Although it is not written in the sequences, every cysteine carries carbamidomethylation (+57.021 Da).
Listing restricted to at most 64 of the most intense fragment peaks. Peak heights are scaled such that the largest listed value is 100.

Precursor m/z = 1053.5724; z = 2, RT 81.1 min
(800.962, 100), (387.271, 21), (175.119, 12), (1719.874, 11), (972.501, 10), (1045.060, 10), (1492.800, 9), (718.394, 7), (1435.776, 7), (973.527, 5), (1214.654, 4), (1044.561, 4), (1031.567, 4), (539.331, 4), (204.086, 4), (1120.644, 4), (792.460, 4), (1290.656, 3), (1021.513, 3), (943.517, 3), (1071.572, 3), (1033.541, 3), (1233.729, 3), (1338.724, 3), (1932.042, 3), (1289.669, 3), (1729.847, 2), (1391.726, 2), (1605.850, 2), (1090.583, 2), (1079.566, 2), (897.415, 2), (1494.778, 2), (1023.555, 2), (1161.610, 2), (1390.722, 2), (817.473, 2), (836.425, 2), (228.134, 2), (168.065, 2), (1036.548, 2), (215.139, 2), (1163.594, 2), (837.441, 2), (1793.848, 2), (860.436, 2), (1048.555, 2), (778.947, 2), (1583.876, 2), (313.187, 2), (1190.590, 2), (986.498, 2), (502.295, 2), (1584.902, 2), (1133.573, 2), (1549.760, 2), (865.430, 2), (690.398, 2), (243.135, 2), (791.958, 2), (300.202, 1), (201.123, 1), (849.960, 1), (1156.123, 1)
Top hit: AGVYDPNRIFGVTTLDIVR
Probability correct: 99%
Close rivals: nothing close
Modified residues: none
Molecular formula: C95H152N26O28
Monoisotopic mass: 2105.1269 Da
Mass error: +1.6 ppm
Share of listed intensity explained: 63%
Bond coverage: 11 of 18
Species: Nasonia vitripennis
Order not shown by the fragments: A1-V3, Y4-D5, P6-R8, T14-L15, I17-V18
Fragment assignments: y14++ 800.962, y3 387.271, y1 175.119, b16 1719.874, precursor-NH3++ 1045.060, precursor-H2O++ 1044.561, y10 1120.644, y14-NH3++ 792.460, y11 1233.729, b18 1932.042, b12 1289.669, b13 M+1 1391.726, b13 1390.722, y7 817.473, b3 228.134, internal TL 215.139, b16++ 860.436, y14-NH3 1583.876, b11 1190.590, b9 986.498, y4 502.295, b10 1133.573, y14-H2O++ 791.958, internal VT 201.123, y15-NH3++ 849.960

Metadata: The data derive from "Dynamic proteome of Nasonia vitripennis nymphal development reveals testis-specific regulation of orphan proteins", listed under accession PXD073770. The origin of the sample is Nasonia vitripennis. Proteomic profiling of heads, legs and testes of Nasonia vitripennis males across four successive pupal stages (white, red-eyed white, bicolor, black nymph), with a focus on testis differentiation. Each tissue and stage was sampled as three independent pools of 64 wasps. Proteins were proteolysed with trypsin. Instrument used: Q Exactive HF.